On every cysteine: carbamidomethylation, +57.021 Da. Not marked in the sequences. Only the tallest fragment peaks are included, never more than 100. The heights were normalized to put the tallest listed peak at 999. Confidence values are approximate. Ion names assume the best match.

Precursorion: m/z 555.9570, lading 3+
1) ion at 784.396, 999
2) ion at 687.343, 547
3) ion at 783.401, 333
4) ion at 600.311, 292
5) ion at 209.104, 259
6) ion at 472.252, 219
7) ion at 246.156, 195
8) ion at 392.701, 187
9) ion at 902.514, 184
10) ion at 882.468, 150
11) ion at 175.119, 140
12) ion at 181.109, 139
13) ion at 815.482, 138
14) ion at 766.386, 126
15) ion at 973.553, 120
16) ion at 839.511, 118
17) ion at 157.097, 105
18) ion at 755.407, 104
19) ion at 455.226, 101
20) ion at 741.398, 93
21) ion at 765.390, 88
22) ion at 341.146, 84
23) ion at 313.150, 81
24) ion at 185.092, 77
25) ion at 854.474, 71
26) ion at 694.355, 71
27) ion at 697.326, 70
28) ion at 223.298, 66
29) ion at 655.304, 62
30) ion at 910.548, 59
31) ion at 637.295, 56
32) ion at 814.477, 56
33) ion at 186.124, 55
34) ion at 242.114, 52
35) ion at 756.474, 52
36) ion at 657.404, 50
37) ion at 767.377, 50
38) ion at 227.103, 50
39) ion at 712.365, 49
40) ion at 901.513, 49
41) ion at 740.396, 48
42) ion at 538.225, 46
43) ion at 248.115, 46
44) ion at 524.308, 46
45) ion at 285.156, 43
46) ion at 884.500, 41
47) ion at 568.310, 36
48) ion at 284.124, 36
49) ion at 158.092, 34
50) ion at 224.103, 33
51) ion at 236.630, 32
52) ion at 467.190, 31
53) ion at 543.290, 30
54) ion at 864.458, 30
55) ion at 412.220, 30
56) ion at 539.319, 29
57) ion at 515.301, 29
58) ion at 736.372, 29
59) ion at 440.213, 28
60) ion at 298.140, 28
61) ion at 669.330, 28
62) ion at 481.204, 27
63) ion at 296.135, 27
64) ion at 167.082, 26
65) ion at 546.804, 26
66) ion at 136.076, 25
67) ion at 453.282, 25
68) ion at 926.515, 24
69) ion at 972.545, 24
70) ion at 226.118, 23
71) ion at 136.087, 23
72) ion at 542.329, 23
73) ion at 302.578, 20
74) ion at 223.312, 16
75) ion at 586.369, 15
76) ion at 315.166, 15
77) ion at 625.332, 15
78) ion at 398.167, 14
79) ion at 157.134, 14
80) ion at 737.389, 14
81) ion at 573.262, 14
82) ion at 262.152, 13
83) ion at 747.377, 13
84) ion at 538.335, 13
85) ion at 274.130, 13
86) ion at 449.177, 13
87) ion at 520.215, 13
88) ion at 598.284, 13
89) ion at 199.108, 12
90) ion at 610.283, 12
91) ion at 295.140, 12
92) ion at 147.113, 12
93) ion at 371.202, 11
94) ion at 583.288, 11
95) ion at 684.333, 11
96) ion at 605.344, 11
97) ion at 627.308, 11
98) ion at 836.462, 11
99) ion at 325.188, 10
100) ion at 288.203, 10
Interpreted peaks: 175.119 y1+ +R; 246.156 y2+ +A; 472.252 y4+ +PE; 236.630 y4++; 543.290 y5+ +A; 600.311 y6+ +G; 687.343 y7+ +S; 784.396 y8+ +P; 392.701 y8++; 453.282 b5+; 568.310 b6+ +D; 625.332 b7+ +G; 712.365 b8+ +S; 783.401 b9+ +A; 882.468 b10+ +V; 158.092 y1-NH3+; 455.226 y4-NH3+; 583.288 y6-NH3+; 669.330 y7-H2O+; 767.377 y8-NH3+; 598.284 y13-H2O++; 694.355 b8-H2O+; 765.390 b9-H2O+; 864.458 b10-H2O+; 755.407 a9+; 854.474 a10+; 157.097 VG internal; 167.082 PS-H2O internal; 185.092 PS internal; 199.108 PE-CO internal; 224.103 PSG-H2O internal; 226.118 GPA internal; 227.103 PE internal; 242.114 PSG internal; 284.124 PAD internal; 298.140 APE internal; 313.150 PSGA internal; 315.166 GSAV internal; 325.188 VGPA internal; 341.146 GPAD internal
Sequence: KVGPADGSAVPSGAPEAR [very high, 99%]
Calculated monoisotopic mass: 1664.8482 Da; Error: +0.6 ppm; Cleavages seen: 12 of 17; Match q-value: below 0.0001; Organism: Cajanus cajan; Observed mass: 1664.849 Da

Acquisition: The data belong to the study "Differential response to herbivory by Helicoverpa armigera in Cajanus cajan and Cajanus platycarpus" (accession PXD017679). The sample was sourced from Cajanus cajan. Sample details: material: leaf. Enzymatic digestion was performed using trypsin. MS/MS acquired on Q Exactive HF.